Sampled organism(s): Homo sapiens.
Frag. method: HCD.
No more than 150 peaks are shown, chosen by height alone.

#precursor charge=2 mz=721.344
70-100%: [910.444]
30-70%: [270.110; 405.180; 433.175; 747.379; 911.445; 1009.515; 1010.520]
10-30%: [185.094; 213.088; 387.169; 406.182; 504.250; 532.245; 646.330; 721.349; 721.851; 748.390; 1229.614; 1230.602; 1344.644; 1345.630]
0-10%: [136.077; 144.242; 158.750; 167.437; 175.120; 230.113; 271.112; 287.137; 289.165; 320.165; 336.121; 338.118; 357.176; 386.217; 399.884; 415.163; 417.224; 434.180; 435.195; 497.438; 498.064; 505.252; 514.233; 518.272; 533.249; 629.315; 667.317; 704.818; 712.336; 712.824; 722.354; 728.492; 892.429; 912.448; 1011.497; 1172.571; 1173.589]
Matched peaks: 175.120 [y1]; 289.165 [y2]; 417.224 [y3]; 518.272 [y4]; 646.330 [y5]; 747.379 [y6]; 910.444 [y7]; 1009.515 [y8]; 1172.571 [y9]; 213.088 [b2]; 270.110 [b3]; 433.175 [b4]; 532.245 [b5]; 892.429 [y7-H2O]; 415.163 [b4-H2O]; 514.233 [b5-H2O]; 185.094 [a2]; 405.180 [a4]; 504.250 [a5]; 712.336 [p-H2O++]; 721.349 [p++]; 320.165 [int(GYV)]; 336.121 [int(DGY)]; 136.077 [imm. Y]; 271.112 [b3 isotope]; 406.182 [a4 isotope]; 434.180 [b4 isotope]; 505.252 [a5 isotope]; 533.249 [b5 isotope]; 721.851 [p++ isotope]; 722.354 [p++ 2nd isotope]; 911.445 [y7 isotope]; 912.448 [y7 2nd isotope]; 1010.520 [y8 isotope]
Possible sequences:
#1 PDGYVYTQTQNR: 99%
Calculated mass: 1440.6634 Da | Share of listed intensity explained: 81% | Bond coverage: 10 of 11 | Protein match: Carboxypeptidase A4 (CPA4, Q9UI42) | Observed mass: 1440.673 Da